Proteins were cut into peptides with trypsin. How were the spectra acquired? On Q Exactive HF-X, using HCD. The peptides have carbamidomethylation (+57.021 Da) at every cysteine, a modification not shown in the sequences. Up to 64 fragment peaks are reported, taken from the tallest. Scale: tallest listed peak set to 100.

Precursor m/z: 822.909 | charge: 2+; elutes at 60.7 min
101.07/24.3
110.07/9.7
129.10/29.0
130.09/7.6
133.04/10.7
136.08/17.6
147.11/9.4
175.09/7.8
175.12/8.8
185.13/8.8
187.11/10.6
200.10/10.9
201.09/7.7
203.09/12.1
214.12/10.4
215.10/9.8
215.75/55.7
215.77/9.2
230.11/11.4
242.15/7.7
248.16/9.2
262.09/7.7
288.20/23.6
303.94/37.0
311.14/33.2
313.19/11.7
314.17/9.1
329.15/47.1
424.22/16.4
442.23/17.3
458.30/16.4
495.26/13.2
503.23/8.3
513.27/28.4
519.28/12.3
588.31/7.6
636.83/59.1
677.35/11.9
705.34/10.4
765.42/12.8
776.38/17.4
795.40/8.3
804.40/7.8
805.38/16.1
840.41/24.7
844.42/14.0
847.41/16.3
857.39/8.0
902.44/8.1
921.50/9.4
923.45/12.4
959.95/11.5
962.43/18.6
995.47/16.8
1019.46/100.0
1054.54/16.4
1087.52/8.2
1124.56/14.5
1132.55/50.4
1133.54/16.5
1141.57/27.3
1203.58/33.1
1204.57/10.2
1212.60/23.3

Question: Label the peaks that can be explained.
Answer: 101.07 = imm Q; 129.10 = y1-H2O; 130.09 = y1-NH3; 147.11 = y1; 201.09 = b2; 214.12 = AAA internal; 242.15 = ALG internal; 311.14 = b3-H2O; 313.19 = AQL internal; 329.15 = b3; 424.22 = y9^2+; 442.23 = b4; 495.26 = b5-H2O; 513.27 = b5; 519.28 = y5; 705.34 = y7; 776.38 = y8; 847.41 = y9; 923.45 = b10-NH3; 962.43 = y10; 1019.46 = y11; 1132.55 = y12; 1203.58 = y13

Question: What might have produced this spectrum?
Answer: EAQLALGN(deam)AAADATEAK
Estimated probability: 0.95

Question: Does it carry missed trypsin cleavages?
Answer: None present.

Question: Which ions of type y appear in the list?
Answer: y1, y5, y7, y8, y9, y10, y11, y12 and y13.